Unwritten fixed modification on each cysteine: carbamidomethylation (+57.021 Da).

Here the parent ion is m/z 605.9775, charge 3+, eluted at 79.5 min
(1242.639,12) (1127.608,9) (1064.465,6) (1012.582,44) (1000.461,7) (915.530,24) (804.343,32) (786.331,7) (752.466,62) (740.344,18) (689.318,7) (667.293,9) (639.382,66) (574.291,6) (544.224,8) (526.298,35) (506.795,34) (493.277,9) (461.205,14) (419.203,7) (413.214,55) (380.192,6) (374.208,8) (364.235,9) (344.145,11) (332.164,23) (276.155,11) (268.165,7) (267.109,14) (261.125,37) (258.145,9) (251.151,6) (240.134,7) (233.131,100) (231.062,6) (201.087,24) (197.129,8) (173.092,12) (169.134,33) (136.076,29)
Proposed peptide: M[Oxidation]IAELDDPYILIHEK
Match confidence: firm
Precursor error: -1.0 ppm | Intensity explained: 92% | Bond coverage: 12 of 14 | Observed mass: 1814.911 Da | Stretches of unproven order: M1-I2, E14-K15
Marked peaks: 276.155 is y2 +EK, 413.214 is y3 +H, 526.298 is y4 +I, 639.382 is y5 +L, 752.466 is y6 +I, 915.530 is y7 +Y, 1012.582 is y8 +P, 506.795 is y8^2+, 1127.608 is y9 +D, 1242.639 is y10 +D, 261.125 is b2 +M[Oxidation]I, 332.164 is b3 +A, 461.205 is b4 +E, 574.291 is b5 +L, 689.318 is b6 +D, 804.343 is b7 +D, 1064.465 is b9 +PY, 258.145 is y2-H2O, 197.129 is b2-CH4SO, 268.165 is b3-CH4SO, 740.344 is b7-CH4SO, 786.331 is b7-H2O, 1000.461 is b9-CH4SO, 233.131 is a2, 173.092 is internal AE-CO, 201.087 is internal AE, 231.062 is internal DD, 251.151 is internal IH, 267.109 is internal HE, 344.145 is internal LDD, 364.235 is internal LIH, 374.208 is internal PYI, 380.192 is internal IHE, 493.277 is internal LIHE, 136.076 is imm. Y

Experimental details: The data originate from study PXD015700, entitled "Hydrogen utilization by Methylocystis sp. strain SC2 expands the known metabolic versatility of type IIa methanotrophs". Organism of origin: Methylocystis hydrogenophila. Sample details: strain: SC2; material: cells. The protein sample was treated with trypsin for digestion. Instrument = Q Exactive.